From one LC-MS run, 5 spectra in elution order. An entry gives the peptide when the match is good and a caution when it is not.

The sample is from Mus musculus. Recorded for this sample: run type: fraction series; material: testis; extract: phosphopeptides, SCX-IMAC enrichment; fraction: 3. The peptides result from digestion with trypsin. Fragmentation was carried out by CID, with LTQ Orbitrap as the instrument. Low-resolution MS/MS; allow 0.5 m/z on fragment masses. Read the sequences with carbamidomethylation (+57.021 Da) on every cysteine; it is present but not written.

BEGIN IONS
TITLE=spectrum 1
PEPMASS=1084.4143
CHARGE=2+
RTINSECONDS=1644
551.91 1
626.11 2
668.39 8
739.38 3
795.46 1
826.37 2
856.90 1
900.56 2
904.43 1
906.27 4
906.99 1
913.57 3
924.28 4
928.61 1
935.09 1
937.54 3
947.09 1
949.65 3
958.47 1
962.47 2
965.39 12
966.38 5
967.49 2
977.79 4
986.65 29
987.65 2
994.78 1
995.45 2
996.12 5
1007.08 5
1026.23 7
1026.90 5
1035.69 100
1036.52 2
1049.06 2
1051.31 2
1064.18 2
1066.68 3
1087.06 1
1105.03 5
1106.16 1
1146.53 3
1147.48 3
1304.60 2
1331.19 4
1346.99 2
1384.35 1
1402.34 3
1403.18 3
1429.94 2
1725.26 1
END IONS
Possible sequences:
1. T[+79.9663]AS[+79.9663]EGSEAET[+79.9663]PEAPKQPAK [tentative, 45%]
2. T[+79.9663]ASEGS[+79.9663]EAET[+79.9663]PEAPKQPAK [doubtful, 25%]
3. TAS[+79.9663]EGS[+79.9663]EAET[+79.9663]PEAPKQPAK [doubtful, 25%]
The fragments leave the site open.
Peak assignments, taking the likeliest candidate: 668.39 y6; 739.38 y7; 924.28 b9-H3PO4; 962.47 b18-H3PO4^2; 965.39 y9; 966.38 y9+i; 1035.69 prec-H3PO4^2; 1105.03 b10-H3PO4; 1106.16 b10-H3PO4+i; 1146.53 y10; 1147.48 y10+i; 1331.19 b12-H3PO4; 1402.34 b13-H3PO4; 1403.18 b13-H3PO4+i

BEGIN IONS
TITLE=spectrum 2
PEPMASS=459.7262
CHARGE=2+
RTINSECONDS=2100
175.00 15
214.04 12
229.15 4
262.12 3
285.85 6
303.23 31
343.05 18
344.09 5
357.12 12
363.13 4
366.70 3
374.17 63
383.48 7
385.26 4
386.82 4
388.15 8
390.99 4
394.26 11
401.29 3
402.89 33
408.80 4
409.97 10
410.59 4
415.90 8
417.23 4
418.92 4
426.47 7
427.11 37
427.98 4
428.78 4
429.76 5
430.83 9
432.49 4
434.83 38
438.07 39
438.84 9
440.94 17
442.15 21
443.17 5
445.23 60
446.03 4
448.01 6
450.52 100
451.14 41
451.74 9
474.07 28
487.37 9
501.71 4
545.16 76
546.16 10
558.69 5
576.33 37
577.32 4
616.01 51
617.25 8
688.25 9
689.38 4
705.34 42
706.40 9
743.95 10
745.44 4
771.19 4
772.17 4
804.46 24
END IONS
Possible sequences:
1. [+43.0058]-AVEMAAQR [fairly confident, 90%]
Mods: carbamylation on the N-terminus
Calculated monoisotopic mass: 917.4389 Da
Share of listed intensity explained: 61%
Bonds covered: 7 of 7
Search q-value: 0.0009
Order taken from the database: none
Peak assignments: 175.00 y1; 214.04 b2; 303.23 y2; 343.05 b3; 357.12 y3-NH3; 374.17 y3; 402.89 y7^2; 445.23 y4; 446.03 y4+i; 450.52 prec-H2O^2; 474.07 b4; 545.16 b5; 546.16 b5+i; 576.33 y5; 577.32 y5+i; 616.01 b6; 688.25 y6-NH3; 689.38 y6-NH3+i; 705.34 y6; 706.40 y6+i; 804.46 y7

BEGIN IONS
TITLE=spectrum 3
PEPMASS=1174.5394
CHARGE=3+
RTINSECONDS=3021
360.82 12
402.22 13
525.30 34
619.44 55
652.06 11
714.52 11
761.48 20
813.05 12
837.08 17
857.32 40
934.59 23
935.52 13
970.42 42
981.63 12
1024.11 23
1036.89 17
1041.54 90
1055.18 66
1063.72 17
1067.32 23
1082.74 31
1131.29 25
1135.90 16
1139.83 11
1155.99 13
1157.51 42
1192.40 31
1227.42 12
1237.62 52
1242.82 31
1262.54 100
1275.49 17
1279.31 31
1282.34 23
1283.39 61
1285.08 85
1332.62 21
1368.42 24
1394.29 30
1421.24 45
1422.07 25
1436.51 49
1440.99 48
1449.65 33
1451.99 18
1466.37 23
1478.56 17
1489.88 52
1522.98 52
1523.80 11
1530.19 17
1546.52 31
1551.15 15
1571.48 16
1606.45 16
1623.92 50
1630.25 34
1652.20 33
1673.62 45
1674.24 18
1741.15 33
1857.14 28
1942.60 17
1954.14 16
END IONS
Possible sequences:
1. GNNS[+79.9663]AVGSNADLTIEEDEEEEPVALQQAQQVR at M+1 [tentative, 60%]
2. GNNSAVGS[+79.9663]NADLTIEEDEEEEPVALQQAQQVR at M+1 [doubtful, 30%]
The fragments leave the site open.
Peak assignments, taking the likeliest candidate: 402.22 y3; 619.44 y11^2; 652.06 a7; 813.05 y14^2; 857.32 y7; 970.42 y8; 1041.54 y9; 1063.72 y18^2; 1067.32 b11; 1227.42 y21^2 or b24-H3PO4^2; 1237.62 y11; 1283.39 b25-H3PO4^2; 1285.08 y22^2; 1332.62 b25^2; 1421.24 y25^2; 1449.65 y26^2; 1451.99 b27-H2O^2 or b27-NH3^2; 1478.56 y13-NH3; 1551.15 b29-H2O^2; 1623.92 b30^2; 1673.62 b31^2

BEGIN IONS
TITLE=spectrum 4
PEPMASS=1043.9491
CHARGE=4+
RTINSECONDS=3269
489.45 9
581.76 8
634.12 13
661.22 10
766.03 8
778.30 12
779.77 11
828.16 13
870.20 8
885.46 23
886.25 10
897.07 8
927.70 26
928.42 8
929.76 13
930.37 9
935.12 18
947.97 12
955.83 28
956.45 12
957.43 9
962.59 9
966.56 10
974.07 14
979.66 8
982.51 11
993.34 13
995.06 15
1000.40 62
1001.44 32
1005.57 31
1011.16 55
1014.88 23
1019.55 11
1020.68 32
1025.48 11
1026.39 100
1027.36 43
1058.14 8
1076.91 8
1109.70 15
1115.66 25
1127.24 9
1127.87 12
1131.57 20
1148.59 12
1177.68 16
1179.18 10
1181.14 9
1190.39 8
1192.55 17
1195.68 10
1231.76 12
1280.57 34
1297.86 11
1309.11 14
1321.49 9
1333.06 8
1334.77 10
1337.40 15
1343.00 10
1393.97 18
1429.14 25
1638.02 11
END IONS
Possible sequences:
1. LLSQEAADSPVDSGQGSFETLEPLSERDS[+79.9663]DEEIFVS[+79.9663]K at M+1 [doubtful, 30%]
2. LLSQEAADSPVDSGQGSFETLEPLS[+79.9663]ERDSDEEIFVS[+79.9663]K at M+1 [doubtful, 20%]
3. LLSQEAADSPVDSGQGSFETLEPLS[+79.9663]ERDS[+79.9663]DEEIFVSK at M+1 [doubtful, 20%]
The fragments leave the site open.
Peak assignments, taking the likeliest candidate: 1019.55 prec-H3PO4^4; 1020.68 y16^2; 1058.14 b21-H2O^2; 1076.91 y17^2; 1115.66 y29^3 or y9-H3PO4; 1127.87 y18^2; 1131.57 b22^2; 1177.68 y31^3; 1280.57 b25^2; 1309.11 y21^2

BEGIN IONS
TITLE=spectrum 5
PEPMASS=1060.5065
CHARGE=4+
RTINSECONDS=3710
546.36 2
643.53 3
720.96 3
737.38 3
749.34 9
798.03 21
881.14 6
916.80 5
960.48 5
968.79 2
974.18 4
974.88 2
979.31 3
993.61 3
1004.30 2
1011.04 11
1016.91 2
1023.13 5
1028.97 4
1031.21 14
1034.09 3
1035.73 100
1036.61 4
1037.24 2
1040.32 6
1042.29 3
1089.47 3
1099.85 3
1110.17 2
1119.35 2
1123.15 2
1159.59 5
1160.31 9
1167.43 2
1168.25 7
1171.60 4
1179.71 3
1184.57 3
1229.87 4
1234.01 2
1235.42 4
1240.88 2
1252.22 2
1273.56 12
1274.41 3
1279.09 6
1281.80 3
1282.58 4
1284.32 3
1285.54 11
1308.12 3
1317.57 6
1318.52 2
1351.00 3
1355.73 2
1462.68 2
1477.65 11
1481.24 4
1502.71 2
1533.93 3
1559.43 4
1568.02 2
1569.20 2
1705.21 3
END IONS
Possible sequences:
1. LAEAPSPAPTPSPTPLEDFGLQTSAS[+79.9663]PGRLS[+79.9663]PDFVEELR at M+2 [fairly confident, 95%]
Mods: phosphorylation on S26 and phosphorylation on S31
Calculated monoisotopic mass: 4235.9705 Da
Share of listed intensity explained: 51%
Bonds covered: 10 of 38
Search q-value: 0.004
Order taken from the database: L1-A8, P9-T14, P15-L16, E17-F19, G20-Q22, S24-S26, P27-R29, S31-V35, E36-R39
Peak assignments: 546.36 y4; 737.38 b8; 798.03 y13^2; 1011.04 y17^2; 1035.73 prec-H3PO4^4; 1159.59 b23^2; 1160.31 y20^2; 1171.60 y9; 1184.57 y21-H3PO4^2; 1273.56 b26-H3PO4^2; 1317.57 b14; 1318.52 b14+i; 1355.73 y23^2; 1477.65 b29^2; 1533.93 b30^2